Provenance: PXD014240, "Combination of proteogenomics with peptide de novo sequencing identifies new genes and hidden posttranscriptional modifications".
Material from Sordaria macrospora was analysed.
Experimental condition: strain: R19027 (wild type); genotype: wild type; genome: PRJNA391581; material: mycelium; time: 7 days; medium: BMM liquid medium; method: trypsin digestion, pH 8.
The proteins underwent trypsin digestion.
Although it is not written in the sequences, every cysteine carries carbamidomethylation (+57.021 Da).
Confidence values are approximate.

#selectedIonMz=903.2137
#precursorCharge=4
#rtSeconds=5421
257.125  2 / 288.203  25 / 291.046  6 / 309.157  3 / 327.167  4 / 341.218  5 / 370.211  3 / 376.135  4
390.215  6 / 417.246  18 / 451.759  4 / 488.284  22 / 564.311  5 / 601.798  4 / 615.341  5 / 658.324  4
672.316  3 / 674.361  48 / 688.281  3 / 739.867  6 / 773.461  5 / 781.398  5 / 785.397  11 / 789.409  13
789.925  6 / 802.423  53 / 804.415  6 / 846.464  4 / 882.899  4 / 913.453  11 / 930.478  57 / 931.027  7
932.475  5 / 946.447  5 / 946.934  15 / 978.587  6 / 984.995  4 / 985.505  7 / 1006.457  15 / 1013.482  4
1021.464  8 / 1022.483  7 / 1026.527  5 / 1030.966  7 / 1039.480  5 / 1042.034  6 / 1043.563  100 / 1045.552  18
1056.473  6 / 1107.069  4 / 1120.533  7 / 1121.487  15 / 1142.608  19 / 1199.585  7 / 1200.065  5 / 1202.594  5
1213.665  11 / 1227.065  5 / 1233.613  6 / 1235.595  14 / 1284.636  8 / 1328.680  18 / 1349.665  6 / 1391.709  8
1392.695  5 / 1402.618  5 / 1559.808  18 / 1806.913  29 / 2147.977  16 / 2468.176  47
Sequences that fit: {"RKFELVEPQTYSVINYNEADAVLQQWAELR": "99%"}
Molecular formula: C163H249N43O50; Calculated monoisotopic mass: 3608.8263 Da; Precursor error: -0.2 ppm; Matched intensity: 59%; Bond coverage: 15 of 29; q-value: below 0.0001; Taxon: Sordaria macrospora; Observed mass: 3608.826 Da; Order not fixed by the main ion series: R1-V6, P8-Q9, T10-Y11, S12-V13, I14-A19, L29-R30
Matched peaks: 1043.563 -> y8; 930.478 -> y7; 802.423 -> y6; 674.361 -> y5; 2468.176 -> b21; 288.203 -> y2; 488.284 -> y4; 417.246 -> y3; 1328.680 -> y11; 1559.808 -> b13-H2O; 789.409 -> b13++; 1213.665 -> y10; 913.453 -> y7-NH3; 785.397 -> y6-NH3; 1391.709 -> b11; 1233.613 -> y21-NH3++; 773.461 -> b6; 341.218 -> int VLQ; 564.311 -> b9++; 1026.527 -> y8-NH3; 451.759 -> b7++; 327.167 -> int PQT; 309.157 -> int PQT-H2O; 257.125 -> int QQ